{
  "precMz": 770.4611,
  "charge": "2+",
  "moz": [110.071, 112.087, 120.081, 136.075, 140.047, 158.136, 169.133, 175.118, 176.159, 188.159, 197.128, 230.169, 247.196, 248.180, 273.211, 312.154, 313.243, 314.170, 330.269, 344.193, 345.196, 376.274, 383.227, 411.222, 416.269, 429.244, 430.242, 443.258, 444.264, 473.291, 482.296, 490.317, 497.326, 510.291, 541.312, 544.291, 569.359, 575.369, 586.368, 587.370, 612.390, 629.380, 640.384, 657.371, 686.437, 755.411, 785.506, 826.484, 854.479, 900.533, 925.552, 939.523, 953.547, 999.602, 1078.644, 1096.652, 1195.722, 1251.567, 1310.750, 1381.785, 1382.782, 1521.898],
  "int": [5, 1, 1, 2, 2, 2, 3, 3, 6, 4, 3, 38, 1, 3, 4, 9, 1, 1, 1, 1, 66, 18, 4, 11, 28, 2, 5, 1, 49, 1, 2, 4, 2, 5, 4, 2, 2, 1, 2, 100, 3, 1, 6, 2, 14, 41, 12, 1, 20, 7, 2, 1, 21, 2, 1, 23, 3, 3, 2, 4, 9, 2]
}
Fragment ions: 587.370 -> y3, 345.196 -> b1, 444.264 -> b2, 755.411 -> b5, 230.169 -> tag ion, 416.269 -> a2, 1096.652 -> y8, 953.547 -> b7, 854.479 -> b6, 376.274 -> y1, 686.437 -> y4, 785.506 -> y5, 411.222 -> int(VPVD), 312.154 -> int(PVD), 900.533 -> y6, 640.384 -> b4, 510.291 -> int(PVDVV), 541.312 -> b3, 490.317 -> y2, 197.128 -> int(VP), 1195.722 -> y9, 169.133 -> int(VP-CO), 612.390 -> a4, 925.552 -> a7, 569.359 -> y3-H2O, 999.602 -> y7, 473.291 -> y2-NH3, 314.170 -> int(VDV), 826.484 -> a6, 1078.644 -> y8-H2O
Potential peptides:
#1 (tmt)-DVPVDVVPNK(tmt) (prob. 0.99)
Mods: a TMT 6/10/11-plex tag on the N-terminus and a TMT 6/10/11-plex tag on K10
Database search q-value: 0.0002
Source protein: Calponin-homology (CH) domain-containing protein (NEMVEDRAFT_v1g239614, A7RNL3)
Protein positions: 1911-1920
Precursor neutral mass: 1538.908 Da

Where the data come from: The origin of the sample is Nematostella vectensis. For digestion, trypsin was used. Data were collected on Q Exactive.